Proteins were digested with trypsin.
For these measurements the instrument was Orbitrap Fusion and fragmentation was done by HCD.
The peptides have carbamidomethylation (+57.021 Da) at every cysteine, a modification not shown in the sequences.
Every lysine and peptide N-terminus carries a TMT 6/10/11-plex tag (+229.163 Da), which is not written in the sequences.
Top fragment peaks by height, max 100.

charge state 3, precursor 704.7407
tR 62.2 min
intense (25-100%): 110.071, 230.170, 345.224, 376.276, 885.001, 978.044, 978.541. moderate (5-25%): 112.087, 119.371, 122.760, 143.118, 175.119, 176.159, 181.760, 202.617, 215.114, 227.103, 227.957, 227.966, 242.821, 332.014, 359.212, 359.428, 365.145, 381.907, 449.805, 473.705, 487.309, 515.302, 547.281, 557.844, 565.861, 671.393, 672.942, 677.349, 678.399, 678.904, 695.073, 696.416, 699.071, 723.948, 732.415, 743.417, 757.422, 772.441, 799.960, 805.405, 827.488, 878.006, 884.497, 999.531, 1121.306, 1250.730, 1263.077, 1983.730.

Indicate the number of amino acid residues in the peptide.
It contains 16 residues.

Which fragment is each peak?
112.087 = Imm-R-NH3, 175.119 = y(1)+, 215.114 = y(2)-NH3+, 230.170 = whole tag, 345.224 = y(3)+, 359.212 = b(1)+, 487.309 = a(3)+, 515.302 = b(3)+, 547.281 = y(5)+, 557.844 = y(8)++, 671.393 = int SPEK, 678.399 = b(9)++, 678.904 = b(9)++ 13C, 699.071 = parent-NH3+++, 757.422 = y(7)+, 772.441 = b(6)+, 884.497 = b(13)++

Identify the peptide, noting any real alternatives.
#1 EGVIGSPEKPLSDLGR: confident, 99%